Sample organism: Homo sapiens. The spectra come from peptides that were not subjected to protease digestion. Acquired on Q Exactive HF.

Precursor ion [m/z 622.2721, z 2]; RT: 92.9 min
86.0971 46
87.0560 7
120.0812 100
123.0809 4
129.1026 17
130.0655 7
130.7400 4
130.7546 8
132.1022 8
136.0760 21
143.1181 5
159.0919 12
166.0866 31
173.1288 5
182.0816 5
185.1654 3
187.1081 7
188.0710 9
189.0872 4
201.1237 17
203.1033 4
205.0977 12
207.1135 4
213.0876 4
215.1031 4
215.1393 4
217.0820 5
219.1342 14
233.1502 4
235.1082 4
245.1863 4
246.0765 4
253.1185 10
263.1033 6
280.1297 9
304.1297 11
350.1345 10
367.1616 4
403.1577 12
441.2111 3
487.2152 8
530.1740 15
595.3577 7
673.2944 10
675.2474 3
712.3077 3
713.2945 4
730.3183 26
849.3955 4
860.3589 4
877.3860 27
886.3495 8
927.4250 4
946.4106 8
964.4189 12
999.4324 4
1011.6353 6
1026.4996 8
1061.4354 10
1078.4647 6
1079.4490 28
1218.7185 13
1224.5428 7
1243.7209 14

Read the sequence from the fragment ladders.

Precursor record: m/z 622.2721 | charge 2+ | neutral mass 1242.530 Da.

Beginning at water plus a proton (19.018), read the y ions from the C-terminus:
y1 166.0866: +147.0688 = F
y2 280.1297: +114.0431 = N
y3 367.1616: +87.0319 = S
The gap from the last y ion to the whole peptide (MH+) is 876.38, which corresponds to a gap that this step does not resolve

b ladder as read from the N-terminus, with a proton (1.007) as the base:
b? 487.2152: +486.2079 = a gap that this step does not resolve
b? 673.2944: +186.0792 = W
b? 730.3183: +57.0239 = G
b? 877.3860: +147.0677 = F
b? 964.4189: +87.0329 = S
b? 1078.4647: +114.0458 = N
Delta mass, final b ion to full peptide (MH+ minus water): 147.06 = F

From these steps alone: {486.2079}WGFSNF.

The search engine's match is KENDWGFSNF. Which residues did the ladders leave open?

KEND accounts for the 486.2079 gap (calc. 486.207).
Peptide mass: 1242.531 Da (calculated).

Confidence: 99%
Matched peaks: [(87.0560, "immonium N"), (120.0812, "immonium F"), (159.0919, "immonium W"), (166.0866, "y1"), (205.0977, "internal-GF"), (207.1135, "internal-FS-CO"), (235.1082, "internal-FS"), (263.1033, "y2-NH3"), (280.1297, "y2"), (350.1345, "y3-NH3"), (367.1616, "y3"), (487.2152, "b4"), (673.2944, "b5"), (712.3077, "b6-H2O"), (713.2945, "b6-NH3"), (730.3183, "b6"), (849.3955, "a7"), (860.3589, "b7-NH3"), (877.3860, "b7"), (946.4106, "b8-H2O"), (964.4189, "b8"), (1061.4354, "b9-NH3"), (1078.4647, "b9")]